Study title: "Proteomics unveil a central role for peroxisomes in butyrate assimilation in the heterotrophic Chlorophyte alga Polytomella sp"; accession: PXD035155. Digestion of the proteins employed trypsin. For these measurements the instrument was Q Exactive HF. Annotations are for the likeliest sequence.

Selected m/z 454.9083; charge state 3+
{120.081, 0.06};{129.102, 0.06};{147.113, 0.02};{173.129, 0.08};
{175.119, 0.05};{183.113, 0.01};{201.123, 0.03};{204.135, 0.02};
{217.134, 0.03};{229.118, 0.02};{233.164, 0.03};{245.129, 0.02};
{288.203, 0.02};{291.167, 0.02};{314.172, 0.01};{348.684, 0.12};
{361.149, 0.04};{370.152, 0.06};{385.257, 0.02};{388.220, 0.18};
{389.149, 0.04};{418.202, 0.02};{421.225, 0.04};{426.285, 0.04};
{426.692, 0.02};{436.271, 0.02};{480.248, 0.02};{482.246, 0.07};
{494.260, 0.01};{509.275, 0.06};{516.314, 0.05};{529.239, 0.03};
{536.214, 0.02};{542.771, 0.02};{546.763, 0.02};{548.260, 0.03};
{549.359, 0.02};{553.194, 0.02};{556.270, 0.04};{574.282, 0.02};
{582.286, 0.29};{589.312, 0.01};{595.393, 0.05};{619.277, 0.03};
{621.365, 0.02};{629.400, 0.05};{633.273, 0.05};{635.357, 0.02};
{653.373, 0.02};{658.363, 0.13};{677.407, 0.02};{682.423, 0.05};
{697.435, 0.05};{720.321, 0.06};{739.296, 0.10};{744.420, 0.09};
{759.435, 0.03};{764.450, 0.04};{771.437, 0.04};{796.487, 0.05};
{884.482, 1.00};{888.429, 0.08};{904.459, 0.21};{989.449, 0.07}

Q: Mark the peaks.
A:
y1 147.11
y2 204.14
y3 291.17
y4 388.22
y5 516.31
y6 629.40
y7 744.42
y8 904.46
y9^2 509.28
y11^3 421.23
y1-18 129.10
imm. F 120.08

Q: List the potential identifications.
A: TPFLC(+57.02)DLKPSGK (99%)